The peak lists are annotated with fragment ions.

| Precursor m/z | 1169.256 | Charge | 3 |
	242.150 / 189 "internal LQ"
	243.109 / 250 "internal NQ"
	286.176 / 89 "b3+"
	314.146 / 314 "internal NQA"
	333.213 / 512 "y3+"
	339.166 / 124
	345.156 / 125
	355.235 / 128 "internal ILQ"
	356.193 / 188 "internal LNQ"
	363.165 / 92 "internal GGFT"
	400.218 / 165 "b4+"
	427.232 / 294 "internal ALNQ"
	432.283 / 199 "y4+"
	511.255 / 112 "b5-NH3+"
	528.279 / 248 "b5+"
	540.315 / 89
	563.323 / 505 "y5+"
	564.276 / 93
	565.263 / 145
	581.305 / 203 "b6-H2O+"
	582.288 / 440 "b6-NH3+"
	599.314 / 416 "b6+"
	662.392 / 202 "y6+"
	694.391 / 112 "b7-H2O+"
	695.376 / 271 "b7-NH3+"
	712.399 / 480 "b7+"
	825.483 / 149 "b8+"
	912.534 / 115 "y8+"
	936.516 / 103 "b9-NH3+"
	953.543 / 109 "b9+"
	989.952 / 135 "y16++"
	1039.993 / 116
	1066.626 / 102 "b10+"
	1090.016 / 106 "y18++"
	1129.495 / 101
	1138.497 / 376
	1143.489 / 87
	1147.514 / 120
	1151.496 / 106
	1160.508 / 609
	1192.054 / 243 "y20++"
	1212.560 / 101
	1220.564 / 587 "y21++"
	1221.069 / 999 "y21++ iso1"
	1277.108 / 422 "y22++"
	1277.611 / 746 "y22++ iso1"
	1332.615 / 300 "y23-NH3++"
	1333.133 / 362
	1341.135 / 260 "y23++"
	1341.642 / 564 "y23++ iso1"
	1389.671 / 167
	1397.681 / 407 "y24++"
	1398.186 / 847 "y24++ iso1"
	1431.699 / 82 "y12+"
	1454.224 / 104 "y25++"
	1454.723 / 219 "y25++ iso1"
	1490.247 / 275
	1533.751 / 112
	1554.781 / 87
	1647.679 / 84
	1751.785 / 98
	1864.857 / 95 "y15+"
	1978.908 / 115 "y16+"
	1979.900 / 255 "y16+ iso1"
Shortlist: {"TALNQAILQLGGFTVNNW(+31.99)TEEC(+57.02)THLVMVSVK": "85%", "something unlisted": "15%"}
Elemental formula: C153H245N41O49S2 | Backbone bonds with an ion: 18 of 30 | Species: Homo sapiens | Observed mass: 3504.746 Da

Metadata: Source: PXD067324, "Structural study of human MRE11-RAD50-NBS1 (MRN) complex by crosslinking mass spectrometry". Organism of origin: Homo sapiens. Sample details: material: purified recombinant MRN complex with ATM and DNA; strain: Expi293F (expression host); treatment: BS3 crosslinking with 80 bp dsDNA, ATP and ATM; extract: in-gel trypsin digest. For digestion, trypsin was used. Acquired on Orbitrap Exploris 480. The software merged each recognised isotope cluster into one peak at charge 1.